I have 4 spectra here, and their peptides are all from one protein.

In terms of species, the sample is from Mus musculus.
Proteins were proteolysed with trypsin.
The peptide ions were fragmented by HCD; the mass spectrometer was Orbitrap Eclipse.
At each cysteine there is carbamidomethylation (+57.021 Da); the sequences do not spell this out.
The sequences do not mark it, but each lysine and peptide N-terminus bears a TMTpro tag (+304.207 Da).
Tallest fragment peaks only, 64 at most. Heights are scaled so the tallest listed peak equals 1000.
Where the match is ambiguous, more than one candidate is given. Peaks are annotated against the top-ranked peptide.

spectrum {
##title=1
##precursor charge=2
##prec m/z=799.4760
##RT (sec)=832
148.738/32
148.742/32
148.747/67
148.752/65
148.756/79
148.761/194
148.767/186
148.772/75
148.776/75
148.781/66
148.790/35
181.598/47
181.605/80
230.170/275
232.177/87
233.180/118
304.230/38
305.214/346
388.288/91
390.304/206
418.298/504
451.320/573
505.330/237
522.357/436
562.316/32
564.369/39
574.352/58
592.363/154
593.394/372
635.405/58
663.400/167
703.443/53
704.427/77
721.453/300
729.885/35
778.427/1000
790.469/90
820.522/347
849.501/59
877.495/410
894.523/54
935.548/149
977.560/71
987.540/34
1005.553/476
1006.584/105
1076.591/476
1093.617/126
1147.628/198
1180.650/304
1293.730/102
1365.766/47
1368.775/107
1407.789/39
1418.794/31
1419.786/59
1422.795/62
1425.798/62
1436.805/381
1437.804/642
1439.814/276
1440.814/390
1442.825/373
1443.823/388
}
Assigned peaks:
tag ion	305.214
a1	390.304
b1	418.298
y1	451.320
b2	505.330
y2	522.357
a3	564.369
b3-H2O	574.352
b3	592.363
y3	593.394
a4	635.405
b4	663.400
y4-H2O	703.443
y4-NH3	704.427
y4	721.453
b5	778.427
precursor-H2O 2+	790.469
y5	820.522
a6	849.501
b6	877.495
y6	935.548
a7	977.560
b7-H2O	987.540
b7	1005.553
y7	1006.584
b8	1076.591
y8	1093.617
b9	1147.628
y9	1180.650
Top hit: LSSADVQAAK
P(correct): 99%
Competing matches: nothing close

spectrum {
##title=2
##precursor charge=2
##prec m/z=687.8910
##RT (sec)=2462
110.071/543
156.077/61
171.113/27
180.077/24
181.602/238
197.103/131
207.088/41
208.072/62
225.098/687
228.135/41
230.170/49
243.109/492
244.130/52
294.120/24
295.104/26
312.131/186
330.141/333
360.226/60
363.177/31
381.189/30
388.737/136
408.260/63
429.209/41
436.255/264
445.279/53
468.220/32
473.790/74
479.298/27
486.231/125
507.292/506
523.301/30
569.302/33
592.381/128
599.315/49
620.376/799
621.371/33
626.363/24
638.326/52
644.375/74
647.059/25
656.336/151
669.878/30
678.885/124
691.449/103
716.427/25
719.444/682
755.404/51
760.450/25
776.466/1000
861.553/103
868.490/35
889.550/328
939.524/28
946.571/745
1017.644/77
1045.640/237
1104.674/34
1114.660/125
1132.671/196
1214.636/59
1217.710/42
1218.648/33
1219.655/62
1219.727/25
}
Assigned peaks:
imm(H)	110.071
GL internal	171.113
y2-H2O	225.098
GLG internal	228.135
y2	243.109
GVS internal	244.130
y3-H2O	312.131
y3	330.141
GVSH internal	381.189
a1	408.260
y4	429.209
b1	436.255
y5-H2O	468.220
a2	479.298
y5	486.231
b2	507.292
a3	592.381
y6	599.315
b3	620.376
b10-H2O 2+	626.363
y7-H2O	638.326
y7	656.336
precursor-H2O 2+	678.885
a4	691.449
b4	719.444
y8	755.404
b5	776.466
a6	861.553
y9	868.490
b6	889.550
y10	939.524
b7	946.571
a8	1017.644
b8	1045.640
a9	1104.674
b9-H2O	1114.660
b9	1132.671
Top hit: MALVGLGVSHS
P(correct): 99%
Competing matches: nothing close

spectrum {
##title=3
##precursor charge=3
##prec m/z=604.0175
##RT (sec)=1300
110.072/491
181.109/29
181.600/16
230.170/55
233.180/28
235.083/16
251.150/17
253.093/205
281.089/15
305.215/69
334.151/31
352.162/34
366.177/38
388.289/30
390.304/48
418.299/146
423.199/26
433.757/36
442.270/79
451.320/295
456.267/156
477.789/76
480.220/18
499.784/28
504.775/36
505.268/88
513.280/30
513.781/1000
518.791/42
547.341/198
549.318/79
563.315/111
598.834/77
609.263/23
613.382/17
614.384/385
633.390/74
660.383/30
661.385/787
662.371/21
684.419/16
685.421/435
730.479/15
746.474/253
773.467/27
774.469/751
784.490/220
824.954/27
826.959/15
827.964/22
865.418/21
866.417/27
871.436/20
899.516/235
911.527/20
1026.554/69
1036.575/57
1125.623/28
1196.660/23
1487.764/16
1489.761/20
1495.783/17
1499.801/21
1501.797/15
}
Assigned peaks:
imm(H)	110.072
LH internal	251.150
HD internal	253.093
tag ion	305.215
HDV internal	352.162
LHD internal	366.177
a1	390.304
b1	418.299
HDVA internal	423.199
y1	451.320
b5 2+	456.267
NLHD internal	480.220
b6-H2O 2+	504.775
b6-NH3 2+	505.268
b6 2+	513.781
y6 2+	518.791
b2	547.341
b7 2+	563.315
b8 2+	598.834
y2	614.384
a3	633.390
b3	661.385
y3	685.421
a4	746.474
b4	774.469
y4	784.490
y5	899.516
b5	911.527
b6	1026.554
y6	1036.575
b7	1125.623
b8	1196.660
Top hit: IENLHDVAYK
P(correct): 99%
Competing matches: nothing close

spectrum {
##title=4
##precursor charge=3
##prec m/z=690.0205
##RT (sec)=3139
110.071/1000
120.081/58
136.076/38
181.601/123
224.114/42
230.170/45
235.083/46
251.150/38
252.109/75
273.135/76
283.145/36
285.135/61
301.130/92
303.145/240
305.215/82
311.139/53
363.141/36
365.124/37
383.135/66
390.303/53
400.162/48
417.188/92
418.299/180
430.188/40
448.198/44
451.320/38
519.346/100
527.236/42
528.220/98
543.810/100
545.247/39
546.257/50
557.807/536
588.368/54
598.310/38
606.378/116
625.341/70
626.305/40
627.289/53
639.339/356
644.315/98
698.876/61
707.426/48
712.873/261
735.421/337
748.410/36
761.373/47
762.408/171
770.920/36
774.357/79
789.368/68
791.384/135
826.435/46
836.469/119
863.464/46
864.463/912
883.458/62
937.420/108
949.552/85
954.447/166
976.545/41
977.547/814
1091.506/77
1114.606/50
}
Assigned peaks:
imm(H)	110.071
imm(F)	120.081
imm(Y)	136.076
NH-CO internal	224.114
LH internal	251.150
NH internal	252.109
HY-CO internal	273.135
YF-CO internal	283.145
y2-H2O	285.135
HY internal	301.130
y2	303.145
tag ion	305.215
YF internal	311.139
a1	390.303
y3-NH3	400.162
y3	417.188
b1	418.299
HYF internal	448.198
b2	519.346
y4-H2O	527.236
y4-NH3	528.220
y4	545.247
y8 2+	546.257
b7 2+	557.807
b3-H2O	588.368
b3	606.378
y5-NH3	627.289
b8 2+	639.339
y5	644.315
a4	707.426
b9 2+	712.873
b4	735.421
b10 2+	762.408
y6-NH3	774.357
y6	791.384
b11 2+	826.435
a5	836.469
b5	864.463
b12 2+	883.458
y7-NH3	937.420
a6	949.552
y7	954.447
b6	977.547
y8	1091.506
b7	1114.606
Top hit: ITSEELHYFVQNHF
P(correct): 99%
Competing matches: nothing close

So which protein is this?
Cytochrome b-c1 complex subunit 2, mitochondrial (Uqcrc2, Q9DB77).

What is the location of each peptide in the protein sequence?
IENLHDVAYK (174-183), ITSEELHYFVQNHF (200-213), MALVGLGVSHS (218-228), LSSADVQAAK (366-375).

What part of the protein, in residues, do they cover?
The sequence coverage is 45 of 453 residues, equal to 10%.